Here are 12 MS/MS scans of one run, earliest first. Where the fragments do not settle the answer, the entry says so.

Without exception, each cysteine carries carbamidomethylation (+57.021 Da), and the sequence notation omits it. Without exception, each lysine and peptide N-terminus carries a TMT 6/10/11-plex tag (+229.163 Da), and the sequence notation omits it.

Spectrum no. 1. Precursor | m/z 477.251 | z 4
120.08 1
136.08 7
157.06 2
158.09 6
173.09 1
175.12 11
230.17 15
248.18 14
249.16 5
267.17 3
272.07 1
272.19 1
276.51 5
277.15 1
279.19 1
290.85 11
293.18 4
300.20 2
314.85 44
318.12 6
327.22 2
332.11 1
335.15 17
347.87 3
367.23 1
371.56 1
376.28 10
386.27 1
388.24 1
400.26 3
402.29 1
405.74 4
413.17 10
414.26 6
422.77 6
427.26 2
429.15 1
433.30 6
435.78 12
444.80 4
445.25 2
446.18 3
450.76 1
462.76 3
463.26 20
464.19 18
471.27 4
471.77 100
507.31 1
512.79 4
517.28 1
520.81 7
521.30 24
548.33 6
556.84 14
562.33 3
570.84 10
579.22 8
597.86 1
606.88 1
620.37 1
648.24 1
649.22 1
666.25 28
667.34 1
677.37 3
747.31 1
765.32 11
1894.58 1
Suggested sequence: RGRVEDVVVSDECR selected as M+1, 0.99
Modifications: only the fixed ones; Calculated mass: 1903.9737 Da; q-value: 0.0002; From protein: Glucosamine 6-phosphate N-acetyltransferase (GNPNAT1, Q96EK6); Location: 116-129; Residues the ladder does not order: G2-R3, V4-E5
Peak identities:
175.12  y1
335.15  y2
464.19  y3
579.22  y4
666.25  y5
765.32  y6
386.27  b1
300.20  b3²⁺
414.26  b5²⁺
276.51  b5³⁺
471.77  b6²⁺
314.85  b6³⁺
521.30  b7²⁺
347.87  b7³⁺
570.84  b8²⁺
620.37  b9²⁺
158.09  y1-NH3
318.12  y2-NH3
446.18  y3-H2O
648.24  y5-H2O
649.22  y5-NH3
747.31  y6-H2O
405.74  b5-NH3²⁺
462.76  b6-H2O²⁺
463.26  b6-NH3²⁺
512.79  b7-NH3²⁺
562.33  b8-NH3²⁺
332.11  internal-SDE
230.17  whole tag

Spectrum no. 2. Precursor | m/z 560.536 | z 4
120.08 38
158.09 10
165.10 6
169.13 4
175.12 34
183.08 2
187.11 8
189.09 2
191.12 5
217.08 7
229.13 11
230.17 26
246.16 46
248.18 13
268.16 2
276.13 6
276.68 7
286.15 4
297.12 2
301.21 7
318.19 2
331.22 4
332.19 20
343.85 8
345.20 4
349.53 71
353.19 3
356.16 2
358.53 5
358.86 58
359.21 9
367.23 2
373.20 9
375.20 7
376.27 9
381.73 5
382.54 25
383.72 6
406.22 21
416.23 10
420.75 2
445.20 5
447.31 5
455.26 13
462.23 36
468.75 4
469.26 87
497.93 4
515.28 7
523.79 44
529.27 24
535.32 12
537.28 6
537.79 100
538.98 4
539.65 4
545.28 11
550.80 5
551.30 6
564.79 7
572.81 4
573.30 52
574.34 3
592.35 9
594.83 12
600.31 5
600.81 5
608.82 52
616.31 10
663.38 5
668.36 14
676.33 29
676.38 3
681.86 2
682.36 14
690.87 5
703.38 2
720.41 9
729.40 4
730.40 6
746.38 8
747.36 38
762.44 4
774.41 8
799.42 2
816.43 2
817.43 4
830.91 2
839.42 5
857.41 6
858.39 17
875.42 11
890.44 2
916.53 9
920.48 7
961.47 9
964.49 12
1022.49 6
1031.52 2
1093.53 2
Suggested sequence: EGPPRGNHAAFQADVSEAR selected as M+1, 0.99
Modifications: only the fixed ones; Calculated mass: 2237.1140 Da; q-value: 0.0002; From protein: (3R)-3-hydroxyacyl-CoA dehydrogenase (HSD17B8, Q92506); Location: 62-80; Residues the ladder does not order: P3-R5, G6-N7
Peak identities:
175.12  y1
246.16  y2
375.20  y3
462.23  y4
676.33  y6
747.36  y7
875.42  y8
1022.49  y9
1093.53  y10
359.21  b1
416.23  b2
383.72  b5²⁺
469.26  b7²⁺
537.79  b8²⁺
358.86  b8³⁺
573.30  b9²⁺
382.54  b9³⁺
608.82  b10²⁺
406.22  b10³⁺
682.36  b11²⁺
746.38  b12²⁺
497.93  b12³⁺
839.42  b14²⁺
158.09  y1-NH3
229.13  y2-NH3
445.20  y4-NH3
857.41  y8-H2O
858.39  y8-NH3
920.48  b7-NH3
529.27  b8-NH3²⁺
564.79  b9-NH3²⁺
600.31  b10-NH3²⁺
830.91  b14-NH3²⁺
331.22  a1
187.11  internal-VS
189.09  internal-SE-CO
217.08  internal-SE
276.13  internal-FQ
120.08  immonium F
230.17  whole tag
600.81  b10-NH3²⁺+i

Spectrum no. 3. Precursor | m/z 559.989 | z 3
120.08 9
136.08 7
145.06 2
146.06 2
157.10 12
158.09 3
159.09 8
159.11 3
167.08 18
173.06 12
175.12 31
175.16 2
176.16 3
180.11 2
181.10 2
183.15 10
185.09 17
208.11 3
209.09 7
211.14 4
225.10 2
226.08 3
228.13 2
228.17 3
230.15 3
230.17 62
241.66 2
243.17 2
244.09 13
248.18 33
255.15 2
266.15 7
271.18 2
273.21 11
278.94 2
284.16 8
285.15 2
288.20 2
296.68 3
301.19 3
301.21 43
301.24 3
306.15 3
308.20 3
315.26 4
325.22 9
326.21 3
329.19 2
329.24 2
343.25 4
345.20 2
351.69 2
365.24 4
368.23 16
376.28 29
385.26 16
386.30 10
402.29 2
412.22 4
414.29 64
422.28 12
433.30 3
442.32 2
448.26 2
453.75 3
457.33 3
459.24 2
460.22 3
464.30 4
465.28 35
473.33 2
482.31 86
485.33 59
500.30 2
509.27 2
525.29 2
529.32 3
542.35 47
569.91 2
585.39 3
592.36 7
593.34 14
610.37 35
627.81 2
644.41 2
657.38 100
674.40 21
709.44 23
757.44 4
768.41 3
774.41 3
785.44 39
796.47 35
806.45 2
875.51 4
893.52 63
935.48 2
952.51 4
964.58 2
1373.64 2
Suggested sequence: ALAGDQPSVQPPLR, 0.99
Modifications: only the fixed ones; Calculated mass: 1676.9413 Da; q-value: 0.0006; From protein: Filamin-A (FLNA, P21333); Location: 1740-1753; Peptide ends: one end was not made by the enzyme; Residues the ladder does not order: none
Peak identities:
175.12  y1
288.20  y2
385.26  y3
482.31  y4
241.66  y4²⁺
610.37  y5
709.44  y6
796.47  y7
893.52  y8
301.21  b1
414.29  b2
485.33  b3
542.35  b4
657.38  b5
785.44  b6
158.09  y1-NH3
271.18  y2-NH3
368.23  y3-NH3
464.30  y4-H2O
465.28  y4-NH3
593.34  y5-NH3
875.51  y8-H2O
768.41  b6-NH3
273.21  a1
386.30  a2
457.33  a3
757.44  a6
145.06  internal-GD-CO
157.10  internal-PS-CO
167.08  internal-PS-H2O
173.06  internal-GD
183.15  internal-PL-CO
185.09  internal-PS
211.14  internal-PL
228.13  internal-VQ
244.09  internal-DQ
266.15  internal-PSV-H2O
284.16  internal-PSV
308.20  internal-PPL
412.22  internal-QPSV
509.27  internal-PSVQP
230.17  whole tag

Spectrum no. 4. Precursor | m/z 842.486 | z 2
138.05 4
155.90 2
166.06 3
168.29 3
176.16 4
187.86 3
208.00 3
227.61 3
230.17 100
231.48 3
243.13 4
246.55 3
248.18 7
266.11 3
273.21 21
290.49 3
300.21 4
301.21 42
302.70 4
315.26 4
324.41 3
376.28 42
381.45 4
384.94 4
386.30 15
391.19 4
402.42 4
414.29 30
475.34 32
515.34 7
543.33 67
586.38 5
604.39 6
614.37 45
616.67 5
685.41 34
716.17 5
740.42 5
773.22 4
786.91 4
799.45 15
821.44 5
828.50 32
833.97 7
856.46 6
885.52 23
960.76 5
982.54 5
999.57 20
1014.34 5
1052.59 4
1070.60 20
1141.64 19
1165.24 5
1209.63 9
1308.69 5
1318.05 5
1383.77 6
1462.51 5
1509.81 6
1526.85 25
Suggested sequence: ALEAANGE[Dehydrated]LEVK, 0.80 or ALEAANGELE[Dehydrated]VK, 0.05
Localization is not certain.
From protein: Keratin, type I cytoskeletal 19 (KRT19, P08727); Location: 100-111
Peak identities (top candidate):
376.28  y1
475.34  y2
604.39  y3
828.50  y5
885.52  y6
999.57  y7
1070.60  y8
1141.64  y9
1383.77  y11
301.21  b1
414.29  b2
543.33  b3
614.37  b4
685.41  b5
799.45  b6
856.46  b7
1209.63  b10
1308.69  b11
586.38  y3-H2O
982.54  y7-NH3
1052.59  y8-H2O
273.21  a1
386.30  a2
515.34  a3
833.97  precursor-NH3²⁺
243.13  internal-LE
230.17  whole tag

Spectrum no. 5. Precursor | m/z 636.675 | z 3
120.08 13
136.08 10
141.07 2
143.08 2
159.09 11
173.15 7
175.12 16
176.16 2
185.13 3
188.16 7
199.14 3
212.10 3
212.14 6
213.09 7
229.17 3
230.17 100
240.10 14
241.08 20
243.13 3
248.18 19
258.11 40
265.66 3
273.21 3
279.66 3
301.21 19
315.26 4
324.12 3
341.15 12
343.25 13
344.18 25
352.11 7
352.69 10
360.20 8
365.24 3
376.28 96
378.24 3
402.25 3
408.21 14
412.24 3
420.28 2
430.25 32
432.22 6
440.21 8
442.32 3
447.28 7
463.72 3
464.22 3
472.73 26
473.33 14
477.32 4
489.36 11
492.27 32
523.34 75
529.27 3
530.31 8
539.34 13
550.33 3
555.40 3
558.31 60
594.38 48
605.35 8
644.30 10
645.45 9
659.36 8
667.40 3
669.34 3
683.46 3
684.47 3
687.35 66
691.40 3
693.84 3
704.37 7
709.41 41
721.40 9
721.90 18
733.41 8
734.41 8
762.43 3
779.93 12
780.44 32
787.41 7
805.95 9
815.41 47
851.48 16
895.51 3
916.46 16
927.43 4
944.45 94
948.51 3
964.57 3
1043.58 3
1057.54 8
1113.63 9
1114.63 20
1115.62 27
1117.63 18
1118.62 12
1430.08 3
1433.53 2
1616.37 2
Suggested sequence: AQ[Deamidated]QEQELAADAFK, 0.98
Modifications: deamidation on Q2; Calculated mass: 1907.0042 Da; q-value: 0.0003; From protein: Glucosidase 2 subunit beta (PRKCSH, P14314); Location: 207-219; Residues the ladder does not order: none
Peak identities:
376.28  y1
523.34  y2
594.38  y3
709.41  y4
851.48  y6
964.57  y7
301.21  b1
430.25  b2
558.31  b3
687.35  b4
815.41  b5
944.45  b6
1057.54  b7
691.40  y4-H2O
762.43  y5-H2O
412.24  b2-H2O
669.34  b4-H2O
927.43  b6-NH3
273.21  a1
402.25  a2
530.31  a3
659.36  a4
787.41  a5
916.46  a6
143.08  internal-AA
185.13  internal-LA
243.13  internal-EL
258.11  internal-Q[Deamidated]Q
120.08  immonium F
230.17  whole tag

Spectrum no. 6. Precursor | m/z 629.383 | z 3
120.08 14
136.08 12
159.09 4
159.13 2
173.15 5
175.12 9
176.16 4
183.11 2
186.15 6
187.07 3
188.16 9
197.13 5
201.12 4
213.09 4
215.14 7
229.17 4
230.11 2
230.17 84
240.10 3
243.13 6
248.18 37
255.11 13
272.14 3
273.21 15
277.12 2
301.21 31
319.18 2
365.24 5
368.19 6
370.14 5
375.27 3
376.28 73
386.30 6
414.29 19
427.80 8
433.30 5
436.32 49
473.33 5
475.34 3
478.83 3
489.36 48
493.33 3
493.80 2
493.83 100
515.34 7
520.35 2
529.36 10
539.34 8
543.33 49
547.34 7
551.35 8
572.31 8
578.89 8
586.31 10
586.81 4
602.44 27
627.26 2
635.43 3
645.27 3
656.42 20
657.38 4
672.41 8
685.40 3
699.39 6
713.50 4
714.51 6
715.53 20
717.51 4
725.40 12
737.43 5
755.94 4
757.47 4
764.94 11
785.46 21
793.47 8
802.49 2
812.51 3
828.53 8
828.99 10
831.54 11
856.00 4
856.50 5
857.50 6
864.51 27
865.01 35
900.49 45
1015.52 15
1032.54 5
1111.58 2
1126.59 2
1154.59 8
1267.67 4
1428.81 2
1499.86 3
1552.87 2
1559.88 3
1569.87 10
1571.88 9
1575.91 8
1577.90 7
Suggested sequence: ALELEN[Deamidated]DRLLLK, 0.99
Modifications: deamidation on N6; Calculated mass: 1885.1290 Da; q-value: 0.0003; From protein: Lamin-B2 (LMNB2, Q03252); Location: 66-77; Residues the ladder does not order: none
Peak identities:
376.28  y1
489.36  y2
602.44  y3
715.53  y4
436.32  y5²⁺
493.83  y6²⁺
551.35  y7²⁺
672.41  y9²⁺
793.47  y11²⁺
301.21  b1
414.29  b2
543.33  b3
656.42  b4
785.46  b5
900.49  b6
1015.52  b7
586.31  b8²⁺
699.39  b10²⁺
755.94  b11²⁺
427.80  y5-NH3²⁺
1154.59  b8-NH3
1267.67  b9-NH3
273.21  a1
386.30  a2
515.34  a3
757.47  a5
215.14  internal-LE-CO
243.13  internal-LE
272.14  internal-DR
230.17  whole tag

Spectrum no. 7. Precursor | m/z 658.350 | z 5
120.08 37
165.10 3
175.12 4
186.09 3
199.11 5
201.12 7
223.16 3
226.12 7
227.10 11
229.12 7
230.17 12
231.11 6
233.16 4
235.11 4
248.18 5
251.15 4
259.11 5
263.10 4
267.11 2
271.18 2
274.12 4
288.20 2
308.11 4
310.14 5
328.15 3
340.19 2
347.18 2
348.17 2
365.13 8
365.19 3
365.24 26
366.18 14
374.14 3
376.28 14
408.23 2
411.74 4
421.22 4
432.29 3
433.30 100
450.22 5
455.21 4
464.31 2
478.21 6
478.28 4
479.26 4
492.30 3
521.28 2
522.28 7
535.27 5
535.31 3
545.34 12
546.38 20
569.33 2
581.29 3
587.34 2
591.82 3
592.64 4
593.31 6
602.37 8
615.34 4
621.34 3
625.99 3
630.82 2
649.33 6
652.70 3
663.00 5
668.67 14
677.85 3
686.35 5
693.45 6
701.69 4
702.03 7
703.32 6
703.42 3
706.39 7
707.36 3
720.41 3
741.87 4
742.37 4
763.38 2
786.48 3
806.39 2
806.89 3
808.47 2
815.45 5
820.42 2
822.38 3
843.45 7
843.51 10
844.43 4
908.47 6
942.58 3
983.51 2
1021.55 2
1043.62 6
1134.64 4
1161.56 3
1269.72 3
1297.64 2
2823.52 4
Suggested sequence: VEHINLHPELDGQEYVVEFDFLGK selected as M+2, 0.90
Modifications: only the fixed ones; Calculated mass: 3284.7123 Da; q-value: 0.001; From protein: DNA topoisomerase 1 (TOP1, P11387); Location: 509-532; Residues the ladder does not order: V1-N5, L6-L10, D11-Y15, V17-E18
Peak identities:
376.28  y1
433.30  y2
546.38  y3
693.45  y4
808.47  y5
478.28  y6²⁺
411.74  b5²⁺
706.39  b10²⁺
668.67  b15³⁺
701.69  b16³⁺
843.45  y12-NH3²⁺
340.19  internal-PEL
365.19  internal-HIN
455.21  internal-PELD
120.08  immonium F
230.17  whole tag
702.03  b16³⁺+i

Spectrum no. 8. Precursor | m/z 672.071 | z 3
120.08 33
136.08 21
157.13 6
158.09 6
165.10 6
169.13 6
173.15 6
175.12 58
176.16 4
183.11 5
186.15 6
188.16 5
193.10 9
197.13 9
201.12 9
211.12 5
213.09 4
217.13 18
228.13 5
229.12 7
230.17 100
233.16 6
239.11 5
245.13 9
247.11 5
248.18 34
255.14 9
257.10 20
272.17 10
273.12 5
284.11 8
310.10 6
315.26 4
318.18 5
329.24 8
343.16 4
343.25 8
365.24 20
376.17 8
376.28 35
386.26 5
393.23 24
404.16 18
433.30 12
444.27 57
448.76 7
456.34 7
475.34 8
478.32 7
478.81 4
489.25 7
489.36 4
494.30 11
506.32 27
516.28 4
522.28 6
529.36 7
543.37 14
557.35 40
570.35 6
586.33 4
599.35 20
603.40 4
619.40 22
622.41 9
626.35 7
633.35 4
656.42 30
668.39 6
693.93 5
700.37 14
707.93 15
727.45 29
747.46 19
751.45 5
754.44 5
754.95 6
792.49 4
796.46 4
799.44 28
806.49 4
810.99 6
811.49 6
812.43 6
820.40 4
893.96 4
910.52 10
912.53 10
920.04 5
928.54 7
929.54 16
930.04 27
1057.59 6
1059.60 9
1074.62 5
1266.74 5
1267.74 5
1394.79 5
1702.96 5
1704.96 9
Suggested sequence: YLLQYFKPVIDR selected as M+1, 0.99
Modifications: only the fixed ones; Calculated mass: 2012.1865 Da; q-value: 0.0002; From protein: Endoplasmic reticulum aminopeptidase 2 (ERAP2, Q6P179); Location: 725-736; Residues the ladder does not order: P8-D11
Peak identities:
175.12  y1
599.35  y5
478.81  y6²⁺
1266.74  y8
1394.79  y9
754.44  y10²⁺
810.99  y11²⁺
393.23  b1
506.32  b2
619.40  b3
747.46  b4
910.52  b5
1057.59  b6
707.93  b7²⁺
920.04  b11²⁺
158.09  y1-NH3
273.12  y2-NH3
365.24  a1
478.32  a2
668.39  internal-YFK
796.46  internal-QYFK
120.08  immonium F
136.08  immonium Y
230.17  whole tag
754.95  y10²⁺+i
811.49  y11²⁺+i
1267.74  y8+i

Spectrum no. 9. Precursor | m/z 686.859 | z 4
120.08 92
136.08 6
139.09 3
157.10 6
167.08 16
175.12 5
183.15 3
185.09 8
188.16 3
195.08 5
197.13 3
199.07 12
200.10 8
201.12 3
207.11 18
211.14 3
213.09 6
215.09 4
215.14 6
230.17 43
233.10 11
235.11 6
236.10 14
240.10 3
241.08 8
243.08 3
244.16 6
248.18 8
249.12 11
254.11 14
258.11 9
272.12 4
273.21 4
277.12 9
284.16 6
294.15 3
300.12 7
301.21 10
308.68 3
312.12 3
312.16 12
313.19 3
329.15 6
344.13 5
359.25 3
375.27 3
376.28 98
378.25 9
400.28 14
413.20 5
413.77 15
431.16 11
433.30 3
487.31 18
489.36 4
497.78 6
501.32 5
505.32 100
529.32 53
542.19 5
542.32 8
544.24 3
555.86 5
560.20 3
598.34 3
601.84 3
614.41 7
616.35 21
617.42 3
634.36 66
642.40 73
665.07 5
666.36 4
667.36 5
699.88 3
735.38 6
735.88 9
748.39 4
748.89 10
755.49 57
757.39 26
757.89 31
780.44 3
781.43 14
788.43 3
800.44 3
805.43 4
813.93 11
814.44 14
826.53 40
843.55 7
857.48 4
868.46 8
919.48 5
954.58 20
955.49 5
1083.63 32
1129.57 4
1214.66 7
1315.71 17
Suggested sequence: AVEILAQEMM[Oxidation]TDLPSSFEEK selected as M+2, 0.75 or AVEILAQEMMTDLP[Oxidation]SSFEEK selected as M+2, 0.15 or AVEILAQEM[Oxidation]MTDLPSSFEEK selected as M+2, 0.05
Localization is not certain.
From protein: Sterol carrier protein 2 (SCP2, P22307); Location: 251-270
Peak identities (top candidate):
376.28  y1
505.32  y2
634.36  y3
781.43  y4
868.46  y5
955.49  y6
301.21  b1
400.28  b2
529.32  b3
642.40  b4
755.49  b5
826.53  b6
954.58  b7
1083.63  b8
1214.66  b9
359.25  y1-NH3
487.31  y2-H2O
244.16  y2-H2O²⁺
616.35  y3-H2O
308.68  y3-H2O²⁺
273.21  a1
501.32  a3
614.41  a4
157.10  internal-PS-CO
167.08  internal-PS-H2O
183.15  internal-LP-CO
185.09  internal-PS
200.10  internal-AQ
207.11  internal-SF-CO
211.14  internal-LP
235.11  internal-SF
240.10  internal-QE-H2O
249.12  internal-FE-CO
254.11  internal-PSS-H2O
258.11  internal-QE
272.12  internal-PSS
277.12  internal-FE
313.19  internal-LAQ
329.15  internal-AQE
413.20  internal-DLPS
120.08  immonium F
230.17  whole tag

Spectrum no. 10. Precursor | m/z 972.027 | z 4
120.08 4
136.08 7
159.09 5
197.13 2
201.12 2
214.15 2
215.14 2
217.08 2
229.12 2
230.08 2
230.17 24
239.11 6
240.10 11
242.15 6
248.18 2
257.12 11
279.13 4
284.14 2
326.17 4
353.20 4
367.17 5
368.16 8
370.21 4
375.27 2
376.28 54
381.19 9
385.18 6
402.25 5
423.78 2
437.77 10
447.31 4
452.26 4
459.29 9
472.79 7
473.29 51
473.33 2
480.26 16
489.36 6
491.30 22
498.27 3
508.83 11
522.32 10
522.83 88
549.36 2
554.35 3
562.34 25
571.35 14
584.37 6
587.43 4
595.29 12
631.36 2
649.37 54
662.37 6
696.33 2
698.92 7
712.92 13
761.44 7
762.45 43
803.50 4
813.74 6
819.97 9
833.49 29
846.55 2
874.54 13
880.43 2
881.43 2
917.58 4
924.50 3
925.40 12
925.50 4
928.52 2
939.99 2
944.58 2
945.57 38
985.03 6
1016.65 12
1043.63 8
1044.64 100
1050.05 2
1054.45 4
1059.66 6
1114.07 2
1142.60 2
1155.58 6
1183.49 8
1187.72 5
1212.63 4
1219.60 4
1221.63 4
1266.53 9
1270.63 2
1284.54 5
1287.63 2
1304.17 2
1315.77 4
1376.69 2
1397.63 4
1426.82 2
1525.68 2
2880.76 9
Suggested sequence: KSEAAVPPWVDTNDEETIQQQILALSADK selected as M+1, 0.95
Modifications: only the fixed ones; Calculated mass: 3883.0823 Da; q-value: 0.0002; From protein: Synapse-associated protein 1 (SYAP1, Q96A49); Location: 119-147; Residues the ladder does not order: S2-E3, P8-W9, V10-D11, T12-D14, T17-Q19
Peak identities:
376.28  y1
491.30  y2
562.34  y3
649.37  y4
762.45  y5
833.49  y6
1059.66  y8
1187.72  y9
1315.77  y10
587.43  b1
803.50  b3
402.25  b3²⁺
874.54  b4
437.77  b4²⁺
945.57  b5
473.29  b5²⁺
1044.64  b6
522.83  b6²⁺
571.35  b7²⁺
712.92  b9²⁺
819.97  b11²⁺
985.03  b14²⁺
1114.07  b16²⁺
631.36  y4-H2O
1426.82  y11-NH3
1221.63  y20-H2O²⁺
1155.58  b17-H2O²⁺
1212.63  b18-NH3²⁺
917.58  a5
1016.65  a6
197.13  internal-VP
201.12  internal-LS
214.15  internal-IQ-CO
215.14  internal-TI
217.08  internal-SE
230.08  internal-ND
242.15  internal-IQ
257.12  internal-QQ
284.14  internal-PW
370.21  internal-IQQ
381.19  internal-PPW
385.18  internal-QQQ
480.26  internal-VPPW
498.27  internal-IQQQ
595.29  internal-PPWVD
696.33  internal-PPWVDT
159.09  immonium W
230.17  whole tag

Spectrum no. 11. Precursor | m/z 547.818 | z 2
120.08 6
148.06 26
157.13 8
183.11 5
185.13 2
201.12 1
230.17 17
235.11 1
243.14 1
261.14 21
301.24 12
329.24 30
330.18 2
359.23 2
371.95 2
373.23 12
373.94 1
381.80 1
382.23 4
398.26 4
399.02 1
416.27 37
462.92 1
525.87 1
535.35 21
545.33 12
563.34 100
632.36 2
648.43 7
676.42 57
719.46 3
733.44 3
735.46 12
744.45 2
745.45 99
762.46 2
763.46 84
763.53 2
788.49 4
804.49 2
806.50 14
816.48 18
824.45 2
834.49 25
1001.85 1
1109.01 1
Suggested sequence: VSFLSALE, 0.99
Modifications: only the fixed ones; Calculated mass: 1093.6222 Da; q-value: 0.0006; From protein: Apolipoprotein A-I (APOA1, P02647); Location: 251-258; Peptide ends: one end was not made by the enzyme; Residues the ladder does not order: none
Peak identities:
148.06  y1
261.14  y2
329.24  b1
416.27  b2
563.34  b3
676.42  b4
763.46  b5
834.49  b6
243.14  y2-H2O
398.26  b2-H2O
545.33  b3-H2O
745.45  b5-H2O
816.48  b6-H2O
301.24  a1
535.35  a3
648.43  a4
735.46  a5
806.50  a6
157.13  internal-AL-CO
183.11  internal-LS-H2O
185.13  internal-AL
201.12  internal-LS
235.11  internal-SF
120.08  immonium F
230.17  whole tag

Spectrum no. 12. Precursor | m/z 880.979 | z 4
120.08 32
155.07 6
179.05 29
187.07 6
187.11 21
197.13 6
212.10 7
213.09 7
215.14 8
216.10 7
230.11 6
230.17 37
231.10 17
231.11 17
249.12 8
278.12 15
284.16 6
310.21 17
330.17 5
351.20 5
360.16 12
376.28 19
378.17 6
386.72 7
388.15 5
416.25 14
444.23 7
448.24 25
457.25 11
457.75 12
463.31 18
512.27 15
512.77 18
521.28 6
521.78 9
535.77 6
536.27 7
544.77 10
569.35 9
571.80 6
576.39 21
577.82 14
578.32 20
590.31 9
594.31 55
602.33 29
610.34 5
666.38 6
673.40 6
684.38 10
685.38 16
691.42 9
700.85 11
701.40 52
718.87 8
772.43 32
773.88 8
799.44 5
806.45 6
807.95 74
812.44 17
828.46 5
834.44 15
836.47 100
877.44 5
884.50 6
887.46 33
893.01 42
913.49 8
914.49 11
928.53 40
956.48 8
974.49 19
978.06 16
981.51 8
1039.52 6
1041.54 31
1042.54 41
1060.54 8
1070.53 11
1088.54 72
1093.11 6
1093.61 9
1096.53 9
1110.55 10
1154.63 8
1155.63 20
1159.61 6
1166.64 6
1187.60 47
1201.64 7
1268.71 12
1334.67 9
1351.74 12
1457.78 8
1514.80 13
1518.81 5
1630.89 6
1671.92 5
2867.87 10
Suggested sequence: WWVADSNVFTEVAIGPSVLNAARDDISK selected as M+2, 0.90
Modifications: only the fixed ones; Calculated mass: 3517.8611 Da; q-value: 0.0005; From protein: Isoleucine--tRNA ligase, mitochondrial (IARS2, Q9NSE4); Location: 698-725; Residues the ladder does not order: T10-E11, P16-V18, L19-R23
Peak identities:
376.28  y1
463.31  y2
576.39  y3
691.42  y4
806.45  y5
666.38  y10²⁺
807.95  y13²⁺
1671.92  y14
836.47  y14²⁺
893.01  y15²⁺
928.53  y16²⁺
978.06  y17²⁺
1093.11  y19²⁺
1166.64  y20²⁺
416.25  b1
602.33  b2
701.40  b3
772.43  b4
887.46  b5
974.49  b6
1088.54  b7
1187.60  b8
1334.67  b9
1201.64  y9-NH3
799.44  y13-NH3²⁺
884.50  y15-NH3²⁺
956.48  b6-H2O
1070.53  b7-H2O
673.40  a3
1060.54  a7
1159.61  a8
187.07  internal-AD
187.11  internal-SV
213.09  internal-TE-H2O
231.10  internal-TE
231.11  internal-FT-H2O
249.12  internal-FT
284.16  internal-PSV
330.17  internal-TEV
360.16  internal-FTE-H2O
378.17  internal-FTE
388.15  internal-ADSN
120.08  immonium F
230.17  whole tag
1093.61  y19²⁺+i

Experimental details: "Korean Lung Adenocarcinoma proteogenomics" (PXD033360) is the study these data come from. The sample comes from Homo sapiens. Peptides were generated by digestion with trypsin. The fragmentation method was HCD, and the measurements were made on Q Exactive.